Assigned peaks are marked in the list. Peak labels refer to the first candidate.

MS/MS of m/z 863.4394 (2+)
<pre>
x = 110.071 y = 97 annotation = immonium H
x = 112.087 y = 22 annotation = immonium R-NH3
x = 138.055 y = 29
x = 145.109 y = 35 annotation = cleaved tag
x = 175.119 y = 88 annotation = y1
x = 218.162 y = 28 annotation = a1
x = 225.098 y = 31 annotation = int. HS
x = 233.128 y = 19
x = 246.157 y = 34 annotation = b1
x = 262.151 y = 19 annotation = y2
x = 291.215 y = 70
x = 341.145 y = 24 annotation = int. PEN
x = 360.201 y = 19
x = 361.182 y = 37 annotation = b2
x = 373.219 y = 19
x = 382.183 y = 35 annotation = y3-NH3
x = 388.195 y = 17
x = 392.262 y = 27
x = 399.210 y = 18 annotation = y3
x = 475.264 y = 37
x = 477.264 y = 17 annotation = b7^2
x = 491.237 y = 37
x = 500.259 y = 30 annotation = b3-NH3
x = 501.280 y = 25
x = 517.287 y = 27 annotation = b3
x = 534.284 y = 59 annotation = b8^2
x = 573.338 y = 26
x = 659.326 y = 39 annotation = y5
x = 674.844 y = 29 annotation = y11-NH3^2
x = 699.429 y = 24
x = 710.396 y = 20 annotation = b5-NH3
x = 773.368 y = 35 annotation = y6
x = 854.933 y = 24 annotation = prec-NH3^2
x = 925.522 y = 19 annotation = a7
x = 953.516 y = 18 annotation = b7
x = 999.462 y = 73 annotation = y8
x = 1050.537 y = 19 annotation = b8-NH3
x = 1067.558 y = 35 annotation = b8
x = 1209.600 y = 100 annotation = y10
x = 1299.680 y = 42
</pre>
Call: (+144.10)-TDRPLPENPYHSR
Assignment confidence: very strong
Modifications: an iTRAQ 4-plex tag on the N-terminus
Chemical formula: C72[13C]3H116N23[15N]O23
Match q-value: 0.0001
Protein match: NADH dehydrogenase [ubiquinone] 1 alpha subcomplex subunit 8 (Ndufa8, Q9DCJ5)
Position in protein: 133-145
Measured neutral mass: 1724.864 Da

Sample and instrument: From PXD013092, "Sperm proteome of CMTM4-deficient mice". The sample material stems from Mus musculus. Conditions of this sample: material: sperm; itraq mix: Cmtm4 knockout and wild type. Cleaved with trypsin. Spectra were acquired on Q Exactive.